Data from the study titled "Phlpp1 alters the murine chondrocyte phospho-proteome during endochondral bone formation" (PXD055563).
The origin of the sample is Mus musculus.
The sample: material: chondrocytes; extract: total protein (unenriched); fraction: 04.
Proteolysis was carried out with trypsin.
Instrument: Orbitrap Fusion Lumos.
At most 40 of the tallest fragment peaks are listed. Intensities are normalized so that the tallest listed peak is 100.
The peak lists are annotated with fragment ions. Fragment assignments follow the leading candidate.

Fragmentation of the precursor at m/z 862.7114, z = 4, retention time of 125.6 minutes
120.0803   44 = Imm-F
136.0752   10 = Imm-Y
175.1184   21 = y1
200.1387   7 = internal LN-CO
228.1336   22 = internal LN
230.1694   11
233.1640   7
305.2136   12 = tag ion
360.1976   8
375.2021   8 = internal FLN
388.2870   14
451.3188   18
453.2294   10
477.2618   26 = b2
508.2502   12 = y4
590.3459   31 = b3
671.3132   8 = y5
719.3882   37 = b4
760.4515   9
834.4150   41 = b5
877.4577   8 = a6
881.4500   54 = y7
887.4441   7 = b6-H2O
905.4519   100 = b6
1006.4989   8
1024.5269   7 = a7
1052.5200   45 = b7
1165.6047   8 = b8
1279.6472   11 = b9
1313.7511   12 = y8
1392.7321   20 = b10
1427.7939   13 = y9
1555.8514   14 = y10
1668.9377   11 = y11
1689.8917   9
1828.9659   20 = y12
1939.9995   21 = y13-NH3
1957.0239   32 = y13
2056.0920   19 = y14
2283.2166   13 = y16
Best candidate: (tmtpro)-GDLEN(deam)AFLNLVQC(cam)IQNK(tmtpro)PLYFADR, 99%
Chemical formula: C143[13C]14H245N35[15N]4O45S
Calculated mass: 3446.8154 Da
Precursor error: +0.3 ppm
Share of listed intensity explained: 88%
Backbone bonds with an ion: 19 of 23
Organism: Mus musculus
Order taken from the database: G1-D2, P18-L19, F21-D23